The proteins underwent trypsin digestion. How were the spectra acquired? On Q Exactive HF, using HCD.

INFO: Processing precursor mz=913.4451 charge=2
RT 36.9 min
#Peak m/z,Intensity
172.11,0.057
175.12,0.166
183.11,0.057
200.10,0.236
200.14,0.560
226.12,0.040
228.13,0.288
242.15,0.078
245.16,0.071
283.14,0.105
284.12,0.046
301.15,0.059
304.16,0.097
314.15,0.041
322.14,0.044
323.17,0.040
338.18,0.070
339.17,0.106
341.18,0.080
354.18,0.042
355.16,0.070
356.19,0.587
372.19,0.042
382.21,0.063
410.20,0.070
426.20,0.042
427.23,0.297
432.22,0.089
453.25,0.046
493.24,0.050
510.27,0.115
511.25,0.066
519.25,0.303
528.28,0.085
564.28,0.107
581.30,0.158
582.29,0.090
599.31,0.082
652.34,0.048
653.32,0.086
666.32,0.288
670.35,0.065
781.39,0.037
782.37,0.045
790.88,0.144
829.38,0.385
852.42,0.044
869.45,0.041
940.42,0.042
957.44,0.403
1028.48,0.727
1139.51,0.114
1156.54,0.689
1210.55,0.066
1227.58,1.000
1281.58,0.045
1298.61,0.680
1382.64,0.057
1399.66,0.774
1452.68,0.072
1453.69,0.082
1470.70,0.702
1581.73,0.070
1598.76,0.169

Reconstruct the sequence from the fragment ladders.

Precursor: m/z 913.4451; charge: 2+; neutral mass: 1824.876 Da.

Take water plus a proton (19.018) as the start and read the y series from the C-terminus:
y1 175.12: +156.10 = R
y2 304.16: +129.04 = E
y3 432.22: +128.06 = Q
y4 519.25: +87.03 = S
y5 666.32: +147.07 = F
y6 829.38: +163.06 = Y
y7 957.44: +128.06 = Q
y8 1028.48: +71.04 = A
y9 1156.54: +128.06 = Q
y10 1227.58: +71.04 = A
y11 1298.61: +71.03 = A
y12 1399.66: +101.05 = T
y13 1470.70: +71.04 = A
y14 1598.76: +128.06 = Q
Gap from the last y ion to MH+: 227.12 = a gap (could be A + R, or L/I + N, or Q + V, in either order)

b series | from N-terminus | start H+ (1.007):
b2 228.13: +227.12 = a gap (could be A + R, or L/I + N, or Q + V, in either order)
b3 356.19: +128.06 = Q
b4 427.23: +71.04 = A
b5 528.28: +101.05 = T
b6 599.31: +71.03 = A
b7 670.35: +71.04 = A
b9 869.45: +199.10 = a gap (could be A + Q, in either order)

Reading, N- to C-terminus: (227.12 Da)QATAAQAQYFSQER (unresolved stretches are given as masses).

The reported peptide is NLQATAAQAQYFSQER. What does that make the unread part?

227.12 = NL (calculated 227.127)
Its calculated mass is 1824.875 Da, and the precursor gives 1824.876.

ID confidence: almost certain
Assignments: y1 at 175.12, y2 at 304.16, y3 at 432.22, y4 at 519.25, y5 at 666.32, y6 at 829.38, y7 at 957.44, y8 at 1028.48, y9 at 1156.54, y10 at 1227.58, y11 at 1298.61, y12 at 1399.66, y13 at 1470.70, y14 at 1598.76, b2 at 228.13, b3 at 356.19, b4 at 427.23, b5 at 528.28, b6 at 599.31, b7 at 670.35, b9 at 869.45, y7-NH3 at 940.42, y9-NH3 at 1139.51, y10-NH3 at 1210.55, y11-NH3 at 1281.58, y12-NH3 at 1382.64, y13-H2O at 1452.68, y14-NH3 at 1581.73, y14-H2O++ at 790.88, b3-H2O at 338.18, b3-NH3 at 339.17, b4-NH3 at 410.20, b5-H2O at 510.27, b5-NH3 at 511.25, b6-H2O at 581.30, b6-NH3 at 582.29, b7-H2O at 652.34, b7-NH3 at 653.32, b9-NH3 at 852.42, a2 at 200.14, internal QA-CO at 172.11, internal QA at 200.10, internal LQ at 242.15, internal QAT-H2O at 283.14, internal QAT at 301.15, internal QATA at 372.19, y13-H2O isotope at 1453.69